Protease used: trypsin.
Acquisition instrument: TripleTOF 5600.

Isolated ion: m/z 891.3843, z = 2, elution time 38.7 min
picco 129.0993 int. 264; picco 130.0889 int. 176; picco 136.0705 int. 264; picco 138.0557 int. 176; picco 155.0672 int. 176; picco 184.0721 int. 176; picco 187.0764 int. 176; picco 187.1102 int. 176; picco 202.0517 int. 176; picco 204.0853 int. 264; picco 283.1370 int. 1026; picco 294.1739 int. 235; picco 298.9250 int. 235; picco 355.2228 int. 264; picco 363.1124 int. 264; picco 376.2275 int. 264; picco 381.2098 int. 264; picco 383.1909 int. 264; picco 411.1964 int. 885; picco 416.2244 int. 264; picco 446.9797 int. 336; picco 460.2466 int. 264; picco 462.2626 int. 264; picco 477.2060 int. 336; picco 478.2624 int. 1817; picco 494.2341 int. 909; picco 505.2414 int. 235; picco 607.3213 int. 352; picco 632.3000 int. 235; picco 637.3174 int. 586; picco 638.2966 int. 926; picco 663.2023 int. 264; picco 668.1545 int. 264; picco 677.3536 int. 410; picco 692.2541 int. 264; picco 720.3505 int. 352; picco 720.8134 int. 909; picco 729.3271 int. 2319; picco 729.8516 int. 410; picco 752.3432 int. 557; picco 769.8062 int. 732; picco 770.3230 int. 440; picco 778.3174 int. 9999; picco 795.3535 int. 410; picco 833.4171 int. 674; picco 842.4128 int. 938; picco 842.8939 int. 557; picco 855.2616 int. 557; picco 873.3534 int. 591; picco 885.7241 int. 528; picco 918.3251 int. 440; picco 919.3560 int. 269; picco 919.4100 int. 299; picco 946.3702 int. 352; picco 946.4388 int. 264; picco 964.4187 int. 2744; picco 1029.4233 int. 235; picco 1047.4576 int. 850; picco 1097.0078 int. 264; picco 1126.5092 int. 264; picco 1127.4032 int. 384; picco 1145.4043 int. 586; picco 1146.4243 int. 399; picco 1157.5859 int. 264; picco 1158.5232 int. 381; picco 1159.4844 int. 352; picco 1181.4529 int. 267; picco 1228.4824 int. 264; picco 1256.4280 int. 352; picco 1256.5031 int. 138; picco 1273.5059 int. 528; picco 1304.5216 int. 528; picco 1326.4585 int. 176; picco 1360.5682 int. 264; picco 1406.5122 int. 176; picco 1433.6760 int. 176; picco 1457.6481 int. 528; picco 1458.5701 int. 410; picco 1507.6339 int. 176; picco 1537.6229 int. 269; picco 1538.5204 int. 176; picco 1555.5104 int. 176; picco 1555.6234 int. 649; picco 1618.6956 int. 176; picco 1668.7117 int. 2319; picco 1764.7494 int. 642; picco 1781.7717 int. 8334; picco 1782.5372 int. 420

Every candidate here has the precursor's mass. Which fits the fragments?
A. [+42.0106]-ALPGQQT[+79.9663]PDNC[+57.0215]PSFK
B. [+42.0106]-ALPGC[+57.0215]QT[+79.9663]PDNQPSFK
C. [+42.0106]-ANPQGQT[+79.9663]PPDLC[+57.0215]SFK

Final answer: A, [+42.0106]-ALPGQQT[+79.9663]PDNC[+57.0215]PSFK. Matched b and y fragment ions: 10 for A, 7 for B and 3 for C.

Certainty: very high
Fragment assignments: 381.21 -> b4 | 411.20 -> internal PGQQ | 478.26 -> y4 | 638.30 -> y5 | 729.33 -> y13-H3PO4^2 | 752.34 -> y6 | 769.81 -> y13-NH3^2 | 778.32 -> y13^2 | 964.42 -> y8 | 1047.46 -> y9-H3PO4 | 1273.51 -> y10 | 1457.65 -> y13-H3PO4 | 1458.57 -> y12 | 1537.62 -> y13-H2O | 1555.62 -> y13 | 1668.71 -> y14